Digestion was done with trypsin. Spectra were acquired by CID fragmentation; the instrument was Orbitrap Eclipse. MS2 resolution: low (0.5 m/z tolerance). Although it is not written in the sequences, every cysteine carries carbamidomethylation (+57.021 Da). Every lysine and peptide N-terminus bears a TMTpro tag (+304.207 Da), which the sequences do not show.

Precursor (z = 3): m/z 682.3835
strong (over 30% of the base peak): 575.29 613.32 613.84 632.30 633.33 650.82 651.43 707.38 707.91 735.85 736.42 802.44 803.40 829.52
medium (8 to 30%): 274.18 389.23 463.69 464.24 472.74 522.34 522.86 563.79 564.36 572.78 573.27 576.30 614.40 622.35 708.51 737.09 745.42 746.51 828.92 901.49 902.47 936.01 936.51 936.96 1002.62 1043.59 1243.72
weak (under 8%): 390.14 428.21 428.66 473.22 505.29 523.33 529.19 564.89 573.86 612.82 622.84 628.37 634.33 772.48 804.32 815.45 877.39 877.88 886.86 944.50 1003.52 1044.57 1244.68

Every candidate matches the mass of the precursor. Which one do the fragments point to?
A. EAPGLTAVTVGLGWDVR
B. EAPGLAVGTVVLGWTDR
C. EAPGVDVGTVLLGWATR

A, peptide EAPGLTAVTVGLGWDVR. Matched b and y fragment ions: 13 for A, 5 for B and 1 for C.

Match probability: 99%
Explained peaks: 274.18 is y2+, 389.23 is y3+, 575.29 is y4+, 632.30 is y5+, 745.42 is y6+, 802.44 is y7+, 901.49 is y8+, 1002.62 is y9+, 505.29 is b2+, 772.48 is b5+, 944.50 is b7+, 472.74 is b7++, 1043.59 is b8+, 522.34 is b8++, 572.78 is b9++, 1243.72 is b10+, 622.35 is b10++, 650.82 is b11++, 707.91 is b12++, 736.42 is b13++, 828.92 is b14++, 936.51 is b16++, 628.37 is y12-H2O++, 563.79 is b9-H2O++, 613.32 is b10-H2O++, 877.39 is b15-H2O++, 390.14 is y3+ isotope, 576.30 is y4+ isotope, 633.33 is y5+ isotope, 746.51 is y6+ isotope, 803.40 is y7+ isotope, 1003.52 is y9+ isotope, 1044.57 is b8+ isotope, 1244.68 is b10+ isotope